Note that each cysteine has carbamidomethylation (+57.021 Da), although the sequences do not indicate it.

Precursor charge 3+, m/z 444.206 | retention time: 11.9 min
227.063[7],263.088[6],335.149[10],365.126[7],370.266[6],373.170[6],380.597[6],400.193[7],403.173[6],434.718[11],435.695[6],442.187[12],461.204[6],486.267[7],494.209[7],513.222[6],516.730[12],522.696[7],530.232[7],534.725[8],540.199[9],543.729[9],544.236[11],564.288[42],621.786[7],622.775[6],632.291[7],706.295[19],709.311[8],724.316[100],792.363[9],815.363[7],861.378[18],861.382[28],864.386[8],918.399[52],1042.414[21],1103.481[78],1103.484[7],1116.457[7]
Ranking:
#1 AGVANGHCFQNR, probability 99%
Modifications: only the fixed ones | Elemental formula: C54H83N21O17S | Explained intensity: 56% | Cleavages seen: 6 of 11 | Protein match: Cupin type-2 domain-containing protein (CCNA_00276, A0A0H3C6E8) | Precursor neutral mass: 1329.596 Da | Stretches of unproven order: A1-V3, F9-R12
Labelled peaks: 564.29 y4 | 724.32 y5 +C | 861.38 y6 +H | 918.40 y7 +G | 516.73 y8 2+ +N | 1103.48 y9 +A | 400.19 y3-NH3 | 543.73 y9-NH3 2+ | 513.22 b10-NH3 2+ | 544.24 y9-NH3 2+ M+1

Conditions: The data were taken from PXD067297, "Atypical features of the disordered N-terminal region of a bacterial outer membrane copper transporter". The sample analysed here came from Caulobacter vibrioides NA1000. The sample: strain: NA1000; medium: PYE. Digestion enzyme: trypsin. Instrument | timsTOF Pro.